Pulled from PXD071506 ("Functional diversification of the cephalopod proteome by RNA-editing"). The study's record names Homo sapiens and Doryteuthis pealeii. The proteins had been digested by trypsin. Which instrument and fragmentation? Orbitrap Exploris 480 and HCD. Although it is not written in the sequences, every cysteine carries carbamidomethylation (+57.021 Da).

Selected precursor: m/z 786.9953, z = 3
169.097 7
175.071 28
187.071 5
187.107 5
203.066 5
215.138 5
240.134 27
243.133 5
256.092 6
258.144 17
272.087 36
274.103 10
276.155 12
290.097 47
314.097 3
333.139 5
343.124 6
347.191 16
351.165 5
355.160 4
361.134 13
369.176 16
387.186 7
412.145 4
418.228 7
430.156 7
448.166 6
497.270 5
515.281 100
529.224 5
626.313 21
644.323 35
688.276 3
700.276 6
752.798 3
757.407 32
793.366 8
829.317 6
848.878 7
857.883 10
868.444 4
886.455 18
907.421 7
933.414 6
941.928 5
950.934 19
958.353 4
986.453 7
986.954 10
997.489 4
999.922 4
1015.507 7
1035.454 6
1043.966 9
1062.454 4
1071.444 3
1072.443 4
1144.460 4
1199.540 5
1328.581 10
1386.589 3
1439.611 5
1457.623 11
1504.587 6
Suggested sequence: SSDASVEKEES[+79.9663]DEEIEPAAEK
Reliability: 0.99
Molecular formula: C92H148N23O47P
Calculated monoisotopic mass: 2357.9636 Da
Precursor error: +0.2 ppm
Explained intensity: 90%
Cleavages seen: 13 of 20
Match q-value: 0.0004
Protein: Non-muscle myosin II heavy chain (Q8SWQ7)
Position in protein: 1944-1964
Order not shown by the fragments: V6-E9, S11-E13, E20-K21
Identified fragments: y5 515.28, b3 290.10, b3-H2O 272.09, y6 644.32, y7 757.41, b2 175.07, internal-PAA 240.13, y6-H2O 626.31, y17-H3PO4 2+ 950.93, y8 886.46, y5 2+ 258.14, internal-EPAA 369.18, y3 347.19, b4 361.13, y2 276.16, y13-H3PO4 1457.62, y15-H3PO4 2+ 857.88, internal-SDA 274.10, y18-H3PO4 2+ M+1 986.95, y12-H3PO4 1328.58, y19-H3PO4 2+ 1043.97, y14-H3PO4 2+ 793.37, internal-PA 169.10, b5-H2O 430.16, y16-H3PO4 2+ 907.42, y18-H3PO4 2+ 986.45, internal-EKE 387.19, y4 418.23, b4-H2O 343.12, b14-H3PO4 1504.59, internal-SDA-H2O 256.09, b5 448.17, b9 933.41, internal-DA 187.07, internal-SD 203.07, a4 333.14, b6-H2O 529.22, y5-H2O 497.27, internal-EI 243.13, internal-EI-CO 215.14, internal-SV 187.11, y11-H3PO4 1199.54, y17 2+ 999.92, b10 1062.45, y8-H2O 868.44, y9-H2O 997.49, b13-H3PO4 2+ 688.28, b14-H3PO4 2+ 752.80